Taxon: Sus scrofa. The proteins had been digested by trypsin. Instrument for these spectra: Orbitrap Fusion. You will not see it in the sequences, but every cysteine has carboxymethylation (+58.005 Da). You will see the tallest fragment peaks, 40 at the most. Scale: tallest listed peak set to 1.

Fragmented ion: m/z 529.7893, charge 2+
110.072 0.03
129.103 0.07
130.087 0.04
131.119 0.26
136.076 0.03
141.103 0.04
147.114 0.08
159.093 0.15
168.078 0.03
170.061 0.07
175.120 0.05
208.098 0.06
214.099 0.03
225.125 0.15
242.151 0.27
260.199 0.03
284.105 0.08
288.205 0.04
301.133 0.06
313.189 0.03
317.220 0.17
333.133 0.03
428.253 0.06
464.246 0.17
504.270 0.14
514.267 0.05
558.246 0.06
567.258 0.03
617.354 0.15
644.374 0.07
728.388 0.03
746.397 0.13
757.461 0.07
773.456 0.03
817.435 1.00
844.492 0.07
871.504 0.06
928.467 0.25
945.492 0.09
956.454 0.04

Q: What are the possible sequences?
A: LQAEASQRR [confident, 99%]

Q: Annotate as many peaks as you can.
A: y7 at 817.435, b2 at 242.151, y8-NH3 at 928.467, y8-H2O²⁺ at 464.246, b2-NH3 at 225.125, y5 at 617.354, y6 at 746.397, y8 at 945.492, y1 at 175.120, b3 at 313.189, y6-H2O at 728.388

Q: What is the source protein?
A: Spectrin beta, non-erythrocytic 5 (SPTBN5, A0A8W4FBX1), residues 3170 to 3178 (shared; other genes: 9).

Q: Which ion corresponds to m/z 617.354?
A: That peak, m/z 617.354, is y5: the last 5 residues (ASQRR), charge 1+.

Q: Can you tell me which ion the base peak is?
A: m/z 817.435 is assigned as y7, that is, the last 7 residues (AEASQRR), charge 1+.